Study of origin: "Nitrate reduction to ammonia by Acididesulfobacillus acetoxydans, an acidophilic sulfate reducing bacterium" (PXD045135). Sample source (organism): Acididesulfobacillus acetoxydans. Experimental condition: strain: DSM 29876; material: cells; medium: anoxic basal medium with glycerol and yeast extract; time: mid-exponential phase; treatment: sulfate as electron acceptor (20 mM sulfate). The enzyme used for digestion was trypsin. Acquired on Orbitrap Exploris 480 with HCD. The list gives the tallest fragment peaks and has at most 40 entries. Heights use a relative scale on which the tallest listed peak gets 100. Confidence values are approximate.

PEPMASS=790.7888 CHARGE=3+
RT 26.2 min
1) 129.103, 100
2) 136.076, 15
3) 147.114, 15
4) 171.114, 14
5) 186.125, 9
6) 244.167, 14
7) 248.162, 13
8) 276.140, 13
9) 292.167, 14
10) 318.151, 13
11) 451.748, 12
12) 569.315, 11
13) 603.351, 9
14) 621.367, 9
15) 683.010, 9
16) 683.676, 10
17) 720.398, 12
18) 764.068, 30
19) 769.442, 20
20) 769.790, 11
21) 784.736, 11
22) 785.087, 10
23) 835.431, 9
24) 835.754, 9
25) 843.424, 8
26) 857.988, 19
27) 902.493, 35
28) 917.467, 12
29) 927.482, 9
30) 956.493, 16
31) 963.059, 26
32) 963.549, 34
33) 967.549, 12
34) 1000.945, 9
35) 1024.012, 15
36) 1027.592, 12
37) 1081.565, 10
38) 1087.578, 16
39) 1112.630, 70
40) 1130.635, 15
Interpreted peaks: 147.114 y1; 248.162 y2; 902.493 y8; 451.748 y8(2+); 1112.630 y10; 857.988 y15(2+); 963.059 y17(2+); 171.114 b2; 318.151 b3; 1130.635 b10; 129.103 y1-H2O; 603.351 int. PTLYK; 136.076 imm(Y)
Interpretation: AVM[Oxidation]KPIPTLYKPLPTVDLETK - near certain, 99%
Mods: oxidation on M3 | Molecular formula: C110H184N24O31S | Precursor error: +7.0 ppm | Intensity explained: 50% | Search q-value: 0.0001 | From protein: Chorismate synthase (aroC, A0A8S0XXA5) | Location: 302-322 | Taxon: Acididesulfobacillus acetoxydans | Observed mass: 2369.345 Da | Residues whose order the peaks leave open: A1-V2, P5-I6, P7-Y10, P12-L13, P14-E19